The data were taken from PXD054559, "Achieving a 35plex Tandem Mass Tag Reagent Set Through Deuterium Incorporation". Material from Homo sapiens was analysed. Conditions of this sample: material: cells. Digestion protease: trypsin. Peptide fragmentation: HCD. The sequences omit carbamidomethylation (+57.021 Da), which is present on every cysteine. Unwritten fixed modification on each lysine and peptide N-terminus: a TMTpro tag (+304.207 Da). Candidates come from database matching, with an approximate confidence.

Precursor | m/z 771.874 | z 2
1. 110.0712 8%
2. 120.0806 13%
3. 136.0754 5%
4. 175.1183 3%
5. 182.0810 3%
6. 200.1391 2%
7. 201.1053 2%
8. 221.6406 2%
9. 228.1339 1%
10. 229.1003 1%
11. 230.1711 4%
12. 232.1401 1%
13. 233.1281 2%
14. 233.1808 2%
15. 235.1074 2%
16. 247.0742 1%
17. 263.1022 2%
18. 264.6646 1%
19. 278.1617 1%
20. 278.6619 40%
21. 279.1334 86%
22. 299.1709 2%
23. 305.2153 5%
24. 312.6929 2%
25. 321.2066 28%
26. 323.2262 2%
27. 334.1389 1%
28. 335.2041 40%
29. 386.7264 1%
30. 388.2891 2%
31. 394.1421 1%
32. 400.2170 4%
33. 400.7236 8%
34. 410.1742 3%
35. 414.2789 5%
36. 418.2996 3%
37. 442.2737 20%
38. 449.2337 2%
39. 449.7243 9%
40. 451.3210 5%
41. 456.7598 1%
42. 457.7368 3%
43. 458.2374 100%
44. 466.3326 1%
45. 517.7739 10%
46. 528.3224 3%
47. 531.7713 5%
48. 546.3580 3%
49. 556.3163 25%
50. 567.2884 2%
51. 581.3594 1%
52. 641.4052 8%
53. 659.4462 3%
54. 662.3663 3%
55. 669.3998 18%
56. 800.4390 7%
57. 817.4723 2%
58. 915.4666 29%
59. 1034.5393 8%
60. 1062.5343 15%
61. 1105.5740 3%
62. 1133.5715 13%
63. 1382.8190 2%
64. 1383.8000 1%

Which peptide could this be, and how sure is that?
HNIMDFAMPY
Reliability: very strong, 99%

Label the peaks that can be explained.
b5++ at 458.24 | y2 at 279.13 | b5 at 915.47 | b2 at 556.32 | b1 at 442.27 | b3 at 669.40 | b6 at 1062.53 | F immonium at 120.08 | b7 at 1133.57 | b5-NH3++ at 449.72 | H immonium at 110.07 | a3 at 641.41 | a6 at 1034.54 | b4 at 800.44 | a1 at 414.28 | cleaved tag at 305.22 | b6++ at 531.77 | Y immonium at 136.08 | a7 at 1105.57 | y3 at 410.17 | y1 at 182.08 | a2 at 528.32 | internal DF-CO at 235.11 | b5-H2O++ at 449.23 | internal MP-CO at 201.11 | internal DF at 263.10 | b7++ at 567.29 | internal NI-CO at 200.14 | internal MD at 247.07 | internal MDF at 394.14 | internal MP at 229.10 | internal NI at 228.13 | internal DFA at 334.14

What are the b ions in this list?
b1, b2, b3, b4, b5, b6 and b7.

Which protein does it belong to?
Clathrin heavy chain 1 (CLTC, Q00610), residues 1589 to 1598.

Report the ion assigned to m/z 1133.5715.
Assignment for m/z 1133.5715: b7, i.e. the first 7 residues (HNIMDFA), charge 1+.